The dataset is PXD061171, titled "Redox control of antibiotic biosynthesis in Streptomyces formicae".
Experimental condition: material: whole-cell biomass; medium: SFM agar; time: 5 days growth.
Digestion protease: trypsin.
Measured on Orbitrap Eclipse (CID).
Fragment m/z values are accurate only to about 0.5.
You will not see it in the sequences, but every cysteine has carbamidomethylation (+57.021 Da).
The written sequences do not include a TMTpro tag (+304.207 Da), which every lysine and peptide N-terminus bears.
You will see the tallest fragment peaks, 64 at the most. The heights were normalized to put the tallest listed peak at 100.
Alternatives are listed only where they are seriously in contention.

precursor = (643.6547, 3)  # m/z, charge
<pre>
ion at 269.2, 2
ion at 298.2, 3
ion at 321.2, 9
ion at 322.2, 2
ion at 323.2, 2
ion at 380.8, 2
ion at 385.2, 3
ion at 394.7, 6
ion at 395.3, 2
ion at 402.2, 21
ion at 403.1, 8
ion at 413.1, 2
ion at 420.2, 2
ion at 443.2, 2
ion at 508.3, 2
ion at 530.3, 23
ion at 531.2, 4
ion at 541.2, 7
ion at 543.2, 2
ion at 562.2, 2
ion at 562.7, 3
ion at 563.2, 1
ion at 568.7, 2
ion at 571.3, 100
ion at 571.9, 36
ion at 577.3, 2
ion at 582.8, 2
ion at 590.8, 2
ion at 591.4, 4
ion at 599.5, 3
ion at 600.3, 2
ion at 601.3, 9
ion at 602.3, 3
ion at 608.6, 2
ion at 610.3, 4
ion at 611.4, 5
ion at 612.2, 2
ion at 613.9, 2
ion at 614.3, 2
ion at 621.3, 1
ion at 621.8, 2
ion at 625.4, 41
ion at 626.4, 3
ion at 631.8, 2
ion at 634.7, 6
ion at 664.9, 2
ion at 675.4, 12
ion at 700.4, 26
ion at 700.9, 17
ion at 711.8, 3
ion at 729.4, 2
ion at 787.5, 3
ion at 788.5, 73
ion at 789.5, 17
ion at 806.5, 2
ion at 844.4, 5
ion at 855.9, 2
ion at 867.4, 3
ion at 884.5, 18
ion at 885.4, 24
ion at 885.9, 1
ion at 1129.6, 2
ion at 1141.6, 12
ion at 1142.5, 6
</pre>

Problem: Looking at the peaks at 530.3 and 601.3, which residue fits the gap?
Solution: Gap 71.0: alanine (A), residue mass 71.0.

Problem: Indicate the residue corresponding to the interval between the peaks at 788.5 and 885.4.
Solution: It works out to 96.9, which fits proline (P) (residue mass 97.1).

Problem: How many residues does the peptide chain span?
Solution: 15 residues.

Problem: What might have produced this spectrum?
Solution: SPEGIPAEDQAPEER
Posterior probability: 99%

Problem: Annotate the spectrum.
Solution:
571.3: y10++
788.5: b5
700.4: b11++
885.4: b6
530.3: y4
789.5: b5 iso1
675.4: b4
1141.6: y10
601.3: y5
1142.5: y10 iso1
844.4: y7
531.2: y4 iso1
602.3: y5 iso1
711.8: y13-H2O++
562.2: y10-H2O++

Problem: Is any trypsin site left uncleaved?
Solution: Zero missed sites.